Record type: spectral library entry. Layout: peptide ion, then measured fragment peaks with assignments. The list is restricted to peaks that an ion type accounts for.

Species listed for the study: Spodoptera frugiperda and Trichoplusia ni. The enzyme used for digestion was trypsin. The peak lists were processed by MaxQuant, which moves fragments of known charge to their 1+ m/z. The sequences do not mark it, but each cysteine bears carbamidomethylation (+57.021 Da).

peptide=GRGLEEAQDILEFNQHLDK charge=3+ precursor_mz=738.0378
120.080	3	F immonium
129.102	2	y1-H2O
147.112	3	y1
200.103	1	int(AQ)
243.134	3	int(LE)
244.092	5	int(QD)
251.150	2	int(HL)
262.142	4	y2
315.129	3	int(AQD)
357.182	4	b7(2+)
375.224	3	y3
384.236	2	b4
421.213	2	b8(2+)
506.747	2	y8-H2O(2+)
512.278	19	y4
572.294	1	y9(2+)
622.333	1	y5-H2O
623.317	3	y5-NH3
642.320	20	b6
685.364	2	a7
713.359	19	b7
741.370	2	y12-H2O(2+)
754.384	9	y6
813.425	1	a8
841.416	8	b8
884.429	5	y7-NH3
901.452	22	y7
939.417	6	b9-NH3
956.444	100	b9
1012.481	8	y8-H2O
1030.498	34	y8
1069.530	21	b10
1125.569	1	y9-H2O
1126.553	3	y9-NH3
1143.582	33	y9
1182.612	7	b11
1256.662	5	y10
1311.653	7	b12
1371.702	5	y11
Probability correct: 0.98

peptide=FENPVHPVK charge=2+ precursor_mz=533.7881
120.081	83	F immonium
129.102	5	y1-H2O
130.086	9	y1-NH3
147.113	25	y1
197.127	3	int(PV)
226.082	4	int(EN-H2O)
235.119	4	int(HP)
244.093	4	int(EN)
249.124	91	a2
277.118	74	b2
311.171	3	int(NPV)
334.189	18	int(PVH)
338.711	13	y6(2+)
343.234	43	y3
391.160	17	b3
448.231	20	int(NPVH)
451.253	4	y8-H2O(2+)
462.279	13	y4-H2O
480.292	29	y4
579.362	5	y5
676.414	99	y6
790.458	100	y7
919.500	21	y8
Probability correct: 0.99